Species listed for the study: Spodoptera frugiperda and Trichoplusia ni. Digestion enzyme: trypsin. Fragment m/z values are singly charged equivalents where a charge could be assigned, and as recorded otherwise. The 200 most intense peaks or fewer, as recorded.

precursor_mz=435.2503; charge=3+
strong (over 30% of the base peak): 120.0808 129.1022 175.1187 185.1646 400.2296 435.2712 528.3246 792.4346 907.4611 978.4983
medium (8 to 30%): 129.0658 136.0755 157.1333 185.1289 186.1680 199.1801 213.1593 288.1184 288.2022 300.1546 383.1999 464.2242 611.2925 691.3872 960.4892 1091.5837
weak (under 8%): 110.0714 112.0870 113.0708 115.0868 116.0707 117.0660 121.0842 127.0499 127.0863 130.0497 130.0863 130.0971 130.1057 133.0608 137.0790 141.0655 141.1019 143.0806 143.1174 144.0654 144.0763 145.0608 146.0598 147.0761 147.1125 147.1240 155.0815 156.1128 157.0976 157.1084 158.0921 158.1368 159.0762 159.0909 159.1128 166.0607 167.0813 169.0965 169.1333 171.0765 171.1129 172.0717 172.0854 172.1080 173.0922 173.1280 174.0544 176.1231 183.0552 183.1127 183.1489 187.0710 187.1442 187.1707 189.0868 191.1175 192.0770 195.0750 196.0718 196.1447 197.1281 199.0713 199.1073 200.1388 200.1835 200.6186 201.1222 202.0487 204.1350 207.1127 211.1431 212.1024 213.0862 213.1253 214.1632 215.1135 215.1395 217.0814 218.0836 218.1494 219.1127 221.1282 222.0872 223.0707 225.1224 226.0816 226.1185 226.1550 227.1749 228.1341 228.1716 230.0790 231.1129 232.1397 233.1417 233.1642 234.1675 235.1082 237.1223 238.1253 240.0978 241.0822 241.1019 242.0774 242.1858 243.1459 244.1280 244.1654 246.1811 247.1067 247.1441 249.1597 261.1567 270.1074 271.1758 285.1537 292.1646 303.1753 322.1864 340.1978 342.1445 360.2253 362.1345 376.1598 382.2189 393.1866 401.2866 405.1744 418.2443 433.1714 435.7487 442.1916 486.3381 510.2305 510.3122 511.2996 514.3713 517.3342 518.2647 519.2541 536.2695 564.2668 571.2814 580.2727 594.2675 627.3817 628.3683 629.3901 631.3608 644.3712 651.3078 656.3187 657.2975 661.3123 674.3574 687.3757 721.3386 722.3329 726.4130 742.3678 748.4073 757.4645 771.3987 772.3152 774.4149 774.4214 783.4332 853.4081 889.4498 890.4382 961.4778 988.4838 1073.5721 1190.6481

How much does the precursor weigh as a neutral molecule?
Mass (neutral) 1302.729 Da, computed as (m/z − 1.00728) × 3.

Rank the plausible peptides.
1. LVIADTYKPAGR - 99%

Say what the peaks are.
imm(R-NH3) 112.0870; int(AG) 129.0658; imm(Y) 136.0755; imm(Y) isotope 137.0790; int(PA-CO) 141.1019; y1-H2O 157.1084; int(IA-CO) 157.1333; y1-NH3 158.0921; int(IA-CO) isotope 158.1368; int(AD-CO) 159.0762; int(PA) 169.0965; y1 175.1187; y1 isotope 176.1231; int(IA) 185.1289; a2 185.1646; a2 isotope 186.1680; int(AD) 187.0710; a2 2nd isotope 187.1707; int(DT-CO) 189.0868; int(DT-H2O) 199.0713; y4 2+ 200.6186; b2 213.1593; b2 isotope 214.1632; y2-NH3 215.1135; int(DT) 217.0814; int(DT) isotope 218.0836; int(PAG) 226.1185; int(KP) 226.1550; y2 232.1397; y2 isotope 233.1417; int(ADT-H2O) 270.1074; int(ADT) 288.1184; int(YK) 292.1646; int(IAD) 300.1546; y3 303.1753; y4-H2O 382.2189; y4-NH3 383.1999; y4 400.2296; y5-NH3 511.2996; y5 528.3246; y6-NH3 674.3574; y6 691.3872; y7-H2O 774.4214; y7 792.4346; y8-H2O 889.4498; y8-NH3 890.4382; y8 907.4611; y9-H2O 960.4892; y9-NH3 961.4778; y9 978.4983; y10-H2O 1073.5721; y10 1091.5837; y11 1190.6481

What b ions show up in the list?
b2.